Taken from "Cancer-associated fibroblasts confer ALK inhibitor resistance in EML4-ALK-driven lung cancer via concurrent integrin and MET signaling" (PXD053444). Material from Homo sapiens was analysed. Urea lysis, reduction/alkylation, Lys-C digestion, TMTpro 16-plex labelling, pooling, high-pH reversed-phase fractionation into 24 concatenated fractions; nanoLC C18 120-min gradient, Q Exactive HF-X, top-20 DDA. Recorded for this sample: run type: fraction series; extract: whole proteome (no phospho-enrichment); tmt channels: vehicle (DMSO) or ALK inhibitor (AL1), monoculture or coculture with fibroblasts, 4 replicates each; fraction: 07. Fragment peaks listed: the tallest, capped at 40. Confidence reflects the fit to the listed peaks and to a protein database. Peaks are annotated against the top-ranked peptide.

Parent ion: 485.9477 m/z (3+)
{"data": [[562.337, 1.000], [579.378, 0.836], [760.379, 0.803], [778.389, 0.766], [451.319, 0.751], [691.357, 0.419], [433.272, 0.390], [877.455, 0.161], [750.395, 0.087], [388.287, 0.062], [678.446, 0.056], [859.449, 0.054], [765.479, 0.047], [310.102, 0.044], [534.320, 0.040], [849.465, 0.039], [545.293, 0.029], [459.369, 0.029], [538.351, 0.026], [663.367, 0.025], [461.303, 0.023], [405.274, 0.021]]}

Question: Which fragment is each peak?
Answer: 579.378 (y2), 760.379 (b4-H2O), 778.389 (b4), 451.319 (y1), 691.357 (b3), 433.272 (b1), 877.455 (b5), 750.395 (a4), 678.446 (y3), 859.449 (b5-H2O), 765.479 (y4), 534.320 (a2), 849.465 (a5), 545.293 (b2-NH3), 663.367 (a3), 405.274 (a1)

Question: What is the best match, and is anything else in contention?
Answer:
  [TMTpro]-QEESVQK[TMTpro] (confidence 99%)

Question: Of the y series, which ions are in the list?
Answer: y1, y2, y3 and y4.

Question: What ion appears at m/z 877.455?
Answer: The peak at m/z 877.455 is assigned to b5, which represents the first 5 residues (QEESV), charge 1+.

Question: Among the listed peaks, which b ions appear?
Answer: b1, b3, b4 and b5.

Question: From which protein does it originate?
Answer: ATPase family AAA domain-containing protein 3A (ATAD3A, Q9NVI7), residues 159 to 165; the same sequence is also encoded elsewhere (other genes: 2).